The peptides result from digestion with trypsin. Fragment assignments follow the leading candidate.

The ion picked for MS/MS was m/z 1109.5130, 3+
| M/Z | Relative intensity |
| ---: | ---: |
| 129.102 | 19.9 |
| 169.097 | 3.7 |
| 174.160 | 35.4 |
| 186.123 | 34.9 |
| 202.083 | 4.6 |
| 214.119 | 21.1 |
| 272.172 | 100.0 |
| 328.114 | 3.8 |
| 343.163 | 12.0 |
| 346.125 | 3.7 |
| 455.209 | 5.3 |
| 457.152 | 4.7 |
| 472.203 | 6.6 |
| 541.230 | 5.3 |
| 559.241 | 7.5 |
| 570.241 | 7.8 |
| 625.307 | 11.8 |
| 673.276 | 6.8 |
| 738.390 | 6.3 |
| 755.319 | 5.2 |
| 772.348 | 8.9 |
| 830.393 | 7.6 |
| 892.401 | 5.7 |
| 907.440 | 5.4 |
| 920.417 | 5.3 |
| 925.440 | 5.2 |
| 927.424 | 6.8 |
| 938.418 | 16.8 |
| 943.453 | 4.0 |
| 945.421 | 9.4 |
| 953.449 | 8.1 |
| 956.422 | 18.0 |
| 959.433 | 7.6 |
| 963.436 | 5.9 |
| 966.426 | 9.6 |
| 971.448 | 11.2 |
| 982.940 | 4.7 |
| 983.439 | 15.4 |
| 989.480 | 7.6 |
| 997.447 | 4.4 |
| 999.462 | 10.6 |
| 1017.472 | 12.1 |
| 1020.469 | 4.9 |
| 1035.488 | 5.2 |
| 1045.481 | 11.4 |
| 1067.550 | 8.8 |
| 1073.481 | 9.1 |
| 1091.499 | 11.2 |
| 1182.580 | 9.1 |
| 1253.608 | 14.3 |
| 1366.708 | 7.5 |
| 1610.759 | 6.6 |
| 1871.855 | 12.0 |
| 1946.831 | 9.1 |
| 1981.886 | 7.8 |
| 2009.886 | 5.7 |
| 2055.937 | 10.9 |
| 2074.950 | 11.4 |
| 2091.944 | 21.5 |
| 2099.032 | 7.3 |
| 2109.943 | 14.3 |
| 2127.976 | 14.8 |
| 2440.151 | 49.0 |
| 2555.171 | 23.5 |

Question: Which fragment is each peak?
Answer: 272.172 = y2 +PR; 625.307 = y5 +THD; 738.390 = y6 +L; 1067.550 = y9 +ESL; 1182.580 = y10 +D; 1253.608 = y11 +A; 1366.708 = y12 +L; 1610.759 = y14 +DE; 2099.032 = y18; 2440.151 = y21 +PDE; 2555.171 = y22 +D; 214.119 = b2 +NV; 343.163 = b3 +E; 472.203 = b4 +E; 559.241 = b5 +S; 673.276 = b6 +N; 772.348 = b7 +V; 541.230 = b5-H2O; 755.319 = b7-NH3; 966.426 = b9-H2O; 2055.937 = b18-H2O; 186.123 = a2; 202.083 = int. SN; 328.114 = int. DPD; 346.125 = int. EES

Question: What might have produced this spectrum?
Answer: NVEESNVDPDELLFDDELADESLLTHDPR
How sure: very high
Not ruled out: none close

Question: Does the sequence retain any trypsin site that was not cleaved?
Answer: No missed sites.

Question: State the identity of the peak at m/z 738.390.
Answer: The peak at m/z 738.390 belongs to y6, i.e. the last 6 residues (LTHDPR), charge 1+.

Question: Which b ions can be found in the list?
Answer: b2, b3, b4, b5, b6 and b7.